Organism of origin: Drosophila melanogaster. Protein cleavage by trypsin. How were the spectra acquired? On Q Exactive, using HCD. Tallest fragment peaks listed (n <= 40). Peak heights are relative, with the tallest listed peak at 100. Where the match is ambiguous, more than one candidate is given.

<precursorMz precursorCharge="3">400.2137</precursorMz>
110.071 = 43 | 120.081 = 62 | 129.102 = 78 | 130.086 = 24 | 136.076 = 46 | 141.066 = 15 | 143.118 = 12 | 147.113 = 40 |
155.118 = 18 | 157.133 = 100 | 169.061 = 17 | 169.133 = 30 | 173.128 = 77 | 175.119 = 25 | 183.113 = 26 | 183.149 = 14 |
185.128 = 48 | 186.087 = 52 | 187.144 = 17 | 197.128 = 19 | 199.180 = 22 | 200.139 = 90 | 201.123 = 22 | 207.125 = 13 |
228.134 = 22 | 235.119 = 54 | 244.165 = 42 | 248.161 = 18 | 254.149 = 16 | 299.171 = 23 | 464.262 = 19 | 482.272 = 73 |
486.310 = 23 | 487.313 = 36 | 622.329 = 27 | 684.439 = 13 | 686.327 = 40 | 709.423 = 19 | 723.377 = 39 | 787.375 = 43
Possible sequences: {"LANLTGM[Oxidation]PHTK": "99%"}
PTMs: oxidation on M7
Molecular formula: C51H87N15O16S
Monoisotopic mass: 1197.6176 Da
Precursor mass error: +1.4 ppm
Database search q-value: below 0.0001
Protein: IP09819p (Dmel\CG15602, Q4QQ70)
Protein positions: 156-166
Observed mass: 1197.619 Da
Order not shown by the fragments: L1-A2, G6-M7, P8-H9
Assigned peaks: 147.11 y1 | 248.16 y2 | 482.27 y4 | 686.33 y6 | 787.38 y7 | 185.13 b2 | 299.17 b3 | 129.10 y1-H2O | 130.09 y1-NH3 | 464.26 y4-H2O | 622.33 y6-CH4SO | 723.38 y7-CH4SO | 157.13 a2 | 110.07 imm H